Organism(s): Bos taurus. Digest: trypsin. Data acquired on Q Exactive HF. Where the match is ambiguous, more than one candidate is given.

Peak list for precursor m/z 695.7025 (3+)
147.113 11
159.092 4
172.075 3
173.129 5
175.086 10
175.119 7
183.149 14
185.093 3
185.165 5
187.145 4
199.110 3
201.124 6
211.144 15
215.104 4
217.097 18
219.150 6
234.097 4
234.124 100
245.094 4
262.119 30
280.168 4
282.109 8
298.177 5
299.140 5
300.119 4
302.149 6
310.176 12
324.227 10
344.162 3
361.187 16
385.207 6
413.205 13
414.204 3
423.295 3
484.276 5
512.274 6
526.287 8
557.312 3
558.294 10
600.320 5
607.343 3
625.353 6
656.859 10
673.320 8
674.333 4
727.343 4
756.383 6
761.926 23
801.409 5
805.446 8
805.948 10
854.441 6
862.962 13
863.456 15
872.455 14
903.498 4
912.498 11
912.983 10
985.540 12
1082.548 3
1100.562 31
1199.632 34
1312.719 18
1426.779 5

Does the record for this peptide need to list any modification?
No.

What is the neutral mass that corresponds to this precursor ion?
2084.086 Da, where the mass equals 3 times (m/z − 1.00728).

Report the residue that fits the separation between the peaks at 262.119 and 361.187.
The residue matching the gap of 99.068 is valine (V), residue mass 99.068.

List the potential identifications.
* NFVDSPIIVDIAKDTFYK: 99%

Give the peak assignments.
147.113 [y1]; 183.149 [internal-PI-CO]; 185.093 [internal-SP]; 211.144 [internal-PI]; 215.104 [internal-VD]; 234.124 [a2]; 245.094 [b2-NH3]; 262.119 [b2]; 280.168 [internal-SPI-H2O]; 282.109 [internal-DSP-H2O]; 298.177 [internal-SPI]; 300.119 [internal-DSP]; 310.176 [y2]; 324.227 [internal-PII]; 344.162 [b3-NH3]; 361.187 [b3]; 413.205 [internal-DSPI]; 423.295 [internal-PIIV]; 558.294 [y4]; 600.320 [y10^2]; 656.859 [y11^2]; 673.320 [y5]; 761.926 [y13^2]; 801.409 [y6]; 805.446 [y14^2]; 805.948 [y14^2 M+1]; 854.441 [y7-H2O]; 862.962 [y15^2]; 863.456 [y15^2 M+1]; 872.455 [y7]; 903.498 [y16-H2O^2]; 912.498 [y16^2]; 985.540 [b9]; 1082.548 [b10-H2O]; 1100.562 [b10]; 1199.632 [y10]; 1312.719 [y11]

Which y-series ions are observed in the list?
y1, y2, y4, y5, y6, y7, y10, y11, y13, y14, y15 and y16.

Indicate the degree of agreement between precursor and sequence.
Calculated m/z 695.7016 implies an error of +1.3 ppm.

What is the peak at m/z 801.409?
Identity of m/z 801.409: y6 - the last 6 residues (KDTFYK), charge 1+.

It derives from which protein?
Lysosomal acid glucosylceramidase (GBA1, Q2KHZ8), residues 435 to 452.